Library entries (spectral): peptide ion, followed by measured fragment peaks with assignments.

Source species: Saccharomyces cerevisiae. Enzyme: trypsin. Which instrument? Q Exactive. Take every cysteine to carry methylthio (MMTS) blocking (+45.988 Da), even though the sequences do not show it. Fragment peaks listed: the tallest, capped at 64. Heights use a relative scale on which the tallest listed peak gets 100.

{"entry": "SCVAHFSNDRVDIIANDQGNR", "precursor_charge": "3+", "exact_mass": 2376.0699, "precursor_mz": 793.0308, "mz": [175.12,187.14,199.11,200.14,203.12,209.04,209.10,227.10,237.04,244.13,251.12,256.13,279.12,309.15,336.10,355.16,394.14,472.29,474.24,516.20,538.78,544.20,593.29,601.01,603.33,657.99,681.33,686.37,689.29,703.31,760.40,774.35,834.38,843.91,844.40,852.47,887.42,900.51,917.45,919.48,942.45,947.43,948.44,972.48,985.96,999.55,1000.52,1021.50,1029.51,1047.50,1075.54,1076.55,1085.55,1103.55,1104.55,1187.53,1191.54,1272.61,1273.62,1305.56,1306.57,1307.55,1360.65,1725.03], "I": [32,14,37,15,17,17,16,30,63,10,31,16,11,11,47,46,10,39,87,16,12,29,14,14,13,17,11,16,41,15,34,44,11,39,57,13,18,28,100,18,12,11,47,89,65,28,59,42,12,12,12,48,12,29,45,30,14,13,28,13,40,13,15,11], "label": ["y_1","","","","","a_2","","","b_2","","","","","","b_3","","","","y_4","a_5","","b_5","","","","","y_18+++","","b_12++","y_6","","y_7","","y_15++","y_15++ isotope","","y_8","","y_16++","","","","","","","","y_9","y_18++","","","","","","","","","","","","","","","",""]}
ID confidence: very high, 99%

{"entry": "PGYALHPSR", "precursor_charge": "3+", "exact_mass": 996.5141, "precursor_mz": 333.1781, "mz": [70.07,72.08,84.08,86.10,110.07,120.08,127.09,129.10,130.09,136.08,147.11,155.08,157.13,158.09,172.11,175.12,180.10,185.09,193.10,199.18,201.12,202.12,204.13,207.11,221.09,235.11,245.12,248.63,251.15,260.20,262.15,275.17,290.15,292.13,305.18,311.18,318.14,322.18,340.69,341.19,342.17,359.20,361.18,389.18,422.23,438.23,450.74,474.27,478.25,496.26,502.26,514.27,542.27,551.32,609.34,680.38], "I": [100,7,7,36,79,6,4,7,3,16,5,6,3,2,2,20,7,2,17,8,2,2,5,2,14,2,2,8,4,2,7,4,2,15,4,3,12,3,2,7,5,63,6,21,2,5,3,8,2,18,3,2,2,2,10,11], "label": ["imm(P)","","","imm(L/I)","imm(H)","","a_2","","","imm(Y)","","b_2","","y_1-NH3","","y_1","y_3++","internal-PS","internal-GY-CO","","","","","internal-YA-CO","internal-GY","internal-YA","y_2-NH3","y_4++","internal-LH","","y_2","","a_3","internal-GYA","y_5++","","b_3","internal-ALH","y_6++","y_3-H2O","y_3-NH3","y_3","a_4","b_4","","","y_8++","a_5","y_4-H2O","y_4","b_5","","","","y_5","y_6"]}
ID confidence: very high, 99%

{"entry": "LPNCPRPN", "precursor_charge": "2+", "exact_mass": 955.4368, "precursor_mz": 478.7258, "mz": [66.42,70.07,72.08,84.08,86.10,87.06,110.07,115.09,120.08,129.10,130.09,136.08,147.11,159.11,167.08,183.15,184.11,187.14,193.10,211.14,212.10,230.11,236.05,237.13,246.18,247.07,254.16,288.20,316.08,361.10,365.16,385.74,386.21,405.15,413.67,422.18,423.18,433.17,446.27,466.24,483.26,597.22,614.25,615.23,632.26,634.26,647.30,712.25,729.28,746.30,824.43,826.32,843.35,933.06], "I": [2,100,4,4,45,6,4,3,1,7,1,12,1,1,5,18,7,2,4,10,36,7,4,2,2,1,4,2,1,10,1,1,2,3,21,36,3,2,1,9,39,4,2,8,43,1,3,1,20,56,1,5,16,1], "label": ["","imm(P)","","","imm(L/I)","imm(N)","","","","","","","","","","a_2","","","","b_2","y_2-H2O","y_2","","","","","internal-PR","","","internal-PNC","","","y_3","","y_7-NH3++","y_7++","","","","y_4-NH3","y_4","","internal-PNCPR","y_5-NH3","y_5","","","","y_6-NH3","y_6","","y_7-NH3","y_7",""]}
ID confidence: very high, 99%

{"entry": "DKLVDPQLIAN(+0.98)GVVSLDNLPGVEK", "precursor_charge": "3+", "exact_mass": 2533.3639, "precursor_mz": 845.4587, "mz": [175.12,187.11,200.14,201.12,226.12,228.13,229.12,244.09,244.13,244.16,258.14,272.12,276.15,282.18,312.15,315.17,339.20,341.22,343.16,357.21,365.18,370.18,383.19,454.23,456.28,475.80,488.28,529.30,567.31,571.31,638.35,642.37,720.40,756.42,796.41,816.39,871.45,909.50,984.53,987.45,1022.57,1030.47,1058.51,1071.56,1093.61,1101.56,1170.63,1171.62,1189.55,1265.66,1364.73,1365.70,1441.75,1470.72,1512.78], "I": [8,6,9,5,20,6,6,5,5,4,5,5,5,5,5,6,19,6,4,6,6,6,9,16,15,5,4,100,6,27,6,7,9,19,23,6,36,32,23,5,19,6,6,60,8,6,29,22,7,9,8,6,7,13,8], "label": ["","internal-VS","internal-NL-CO","internal-SL","b_2-H2O","internal-NL","internal-LD","internal-AN(+0.98)G","b_2","","y_2-H2O","internal-N(+0.98)GV","y_2","","internal-VDP","","b_3-H2O","","internal-LDN","b_3","","","internal-PGVE","internal-DPQL","b_4","","","y_5","","b_5","internal-PQLIAN(+0.98)","y_6","","y_7","b_7","","y_8","b_8","y_9","","b_9","","","y_10","b_10","","y_11","","","b_12","b_13","","y_14","","y_15"]}
ID confidence: very high, 98%

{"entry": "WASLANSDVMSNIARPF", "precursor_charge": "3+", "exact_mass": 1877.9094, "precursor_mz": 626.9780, "mz": [133.09,136.07,155.10,159.09,175.12,177.11,201.12,202.08,211.12,230.13,258.12,263.14,490.27,603.36,675.40,717.40,733.38,804.43,845.37,935.47,944.45], "I": [83,21,10,17,12,10,35,11,14,11,17,52,100,17,12,15,36,76,19,53,13], "label": ["","","","imm(W)","","","internal-SL","internal-NS","","a_2","b_2","y_2","y_4","y_5","","y_6","","y_7","b_8","y_8",""]}
ID confidence: very high, 99%